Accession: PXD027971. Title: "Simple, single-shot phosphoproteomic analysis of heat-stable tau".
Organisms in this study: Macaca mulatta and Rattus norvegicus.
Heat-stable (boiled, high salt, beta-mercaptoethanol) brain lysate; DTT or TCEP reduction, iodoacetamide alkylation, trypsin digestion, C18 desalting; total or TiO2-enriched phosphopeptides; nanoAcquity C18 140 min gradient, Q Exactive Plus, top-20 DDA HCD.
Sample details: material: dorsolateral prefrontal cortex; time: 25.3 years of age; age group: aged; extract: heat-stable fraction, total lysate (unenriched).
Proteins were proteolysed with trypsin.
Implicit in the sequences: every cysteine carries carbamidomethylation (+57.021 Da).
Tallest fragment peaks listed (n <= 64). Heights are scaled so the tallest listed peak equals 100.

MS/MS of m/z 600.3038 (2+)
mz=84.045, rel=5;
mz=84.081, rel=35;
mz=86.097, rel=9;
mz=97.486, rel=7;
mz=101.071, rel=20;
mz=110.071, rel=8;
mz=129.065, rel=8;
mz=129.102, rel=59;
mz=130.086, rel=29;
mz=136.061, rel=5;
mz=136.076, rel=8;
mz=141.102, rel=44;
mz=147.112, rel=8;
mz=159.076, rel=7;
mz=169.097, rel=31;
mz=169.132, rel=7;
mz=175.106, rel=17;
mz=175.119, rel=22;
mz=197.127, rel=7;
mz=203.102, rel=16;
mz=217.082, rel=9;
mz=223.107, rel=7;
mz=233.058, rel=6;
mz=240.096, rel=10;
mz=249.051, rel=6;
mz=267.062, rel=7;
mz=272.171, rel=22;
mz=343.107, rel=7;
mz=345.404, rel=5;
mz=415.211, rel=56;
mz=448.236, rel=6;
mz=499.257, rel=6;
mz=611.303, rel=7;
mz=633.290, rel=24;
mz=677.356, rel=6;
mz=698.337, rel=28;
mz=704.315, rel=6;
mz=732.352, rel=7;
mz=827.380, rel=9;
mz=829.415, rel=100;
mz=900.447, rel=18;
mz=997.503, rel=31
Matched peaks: y1 = 175.119, y5 = 633.290, y7 = 829.415, y7 2+ = 415.211, y8 = 900.447, y9 = 997.503, y9 2+ = 499.257, b2 = 203.102, a2 = 175.106, internal PA-CO = 141.102, internal PA = 169.097, internal PV-CO = 169.132, internal PV = 197.127, internal TD = 217.082, imm Q-NH3 = 84.045, imm Q = 101.071
First choice: TTPAPVNQTDR, very strong, 99%
Mods: none | Calculated monoisotopic mass: 1198.5942 Da | Intensity explained: 56% | Bond coverage: 5 of 10 | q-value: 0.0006 | Measured neutral mass: 1198.593 Da | Residues whose order the peaks leave open: P5-V6, N7-D10